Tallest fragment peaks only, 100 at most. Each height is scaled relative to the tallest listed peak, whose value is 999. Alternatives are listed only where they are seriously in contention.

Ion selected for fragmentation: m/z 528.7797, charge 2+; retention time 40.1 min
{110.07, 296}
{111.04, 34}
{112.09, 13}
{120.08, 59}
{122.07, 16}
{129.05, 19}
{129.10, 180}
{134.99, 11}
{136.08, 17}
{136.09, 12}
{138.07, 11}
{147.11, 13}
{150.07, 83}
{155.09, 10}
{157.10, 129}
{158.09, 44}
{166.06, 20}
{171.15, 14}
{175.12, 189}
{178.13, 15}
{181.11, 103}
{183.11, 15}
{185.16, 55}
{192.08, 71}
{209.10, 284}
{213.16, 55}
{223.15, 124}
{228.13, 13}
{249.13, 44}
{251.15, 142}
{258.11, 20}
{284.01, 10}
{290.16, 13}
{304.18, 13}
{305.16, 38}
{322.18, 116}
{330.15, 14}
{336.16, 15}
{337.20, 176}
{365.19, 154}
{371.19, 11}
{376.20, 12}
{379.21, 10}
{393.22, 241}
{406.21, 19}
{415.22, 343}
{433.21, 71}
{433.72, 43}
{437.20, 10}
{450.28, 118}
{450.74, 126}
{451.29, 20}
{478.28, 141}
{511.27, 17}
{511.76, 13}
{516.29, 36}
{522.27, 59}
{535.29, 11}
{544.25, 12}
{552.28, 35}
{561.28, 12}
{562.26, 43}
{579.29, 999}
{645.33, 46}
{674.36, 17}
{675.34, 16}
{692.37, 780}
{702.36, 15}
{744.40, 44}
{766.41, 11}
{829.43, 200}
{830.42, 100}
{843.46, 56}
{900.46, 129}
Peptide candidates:
#1 GVAHLGEAFR [0.99]
Modifications: none
Molecular formula: C47H73N15O13
Theoretical neutral mass: 1055.5512 Da
Precursor mass error: -6.0 ppm
Matched intensity: 83%
Bond coverage: 8 of 9
From protein: Myeloma-overexpressed gene protein (MYEOV, Q96EZ4)
Residues: 161-170
Taxon: Homo sapiens
Neutral mass: 1055.545 Da
Identified fragments: 175.12 y1, 322.18 y2, 393.22 y3, 522.27 y4, 579.29 y5, 692.37 y6, 829.43 y7, 415.22 y7^2, 900.46 y8, 450.74 y8^2, 157.10 b2, 228.13 b3, 365.19 b4, 478.28 b5, 535.29 b6, 158.09 y1-NH3, 304.18 y2-H2O, 305.16 y2-NH3, 376.20 y3-NH3, 561.28 y5-H2O, 562.26 y5-NH3, 674.36 y6-H2O, 675.34 y6-NH3, 406.21 y7-H2O^2, 129.10 a2, 337.20 a4, 450.28 a5, 181.11 internal AH-CO, 209.10 internal AH, 223.15 internal HL-CO, 251.15 internal HL, 258.11 internal GEA, 371.19 internal LGEA, 379.21 internal AHLG, 110.07 immonium H, 112.09 immonium R-NH3, 120.08 immonium F

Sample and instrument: organism=Homo sapiens. The experiment used HCD for fragmentation.